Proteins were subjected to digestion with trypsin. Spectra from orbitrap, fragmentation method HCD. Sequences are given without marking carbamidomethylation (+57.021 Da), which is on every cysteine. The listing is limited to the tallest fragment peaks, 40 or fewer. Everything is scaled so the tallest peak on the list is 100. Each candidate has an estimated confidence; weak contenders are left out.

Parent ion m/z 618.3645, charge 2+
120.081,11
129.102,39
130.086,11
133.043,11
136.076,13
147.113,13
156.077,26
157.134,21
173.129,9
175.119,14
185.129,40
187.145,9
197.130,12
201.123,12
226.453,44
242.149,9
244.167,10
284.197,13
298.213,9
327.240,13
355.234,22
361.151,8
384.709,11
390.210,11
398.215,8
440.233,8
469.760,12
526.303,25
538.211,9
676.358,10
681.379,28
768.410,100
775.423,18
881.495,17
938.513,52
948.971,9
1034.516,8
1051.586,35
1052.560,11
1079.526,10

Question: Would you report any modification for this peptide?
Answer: No, none to report.

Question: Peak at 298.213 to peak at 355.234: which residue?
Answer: They sit 57.021 apart, and that matches glycine (G) (residue mass 57.021).

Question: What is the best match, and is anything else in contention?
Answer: IALGISGAIQHR
Estimated confidence: almost certain

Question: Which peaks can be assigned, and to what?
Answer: y7 (768.41), y9 (938.51), b2 (185.13), y6 (681.38), y10^2 (526.30), b4 (355.23), a2 (157.13), y8 (881.50), y1 (175.12), a4 (327.24), internal LGI (284.20), internal IS (201.12), y9^2 (469.76), y7^2 (384.71), internal IS-CO (173.13), internal IQ (242.15), b3 (298.21), y3 (440.23)

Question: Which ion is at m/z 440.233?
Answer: What appears at m/z 440.233 is y3, namely the last 3 residues (QHR), charge 1+.

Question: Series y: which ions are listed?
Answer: y1, y3, y6, y7, y8, y9 and y10.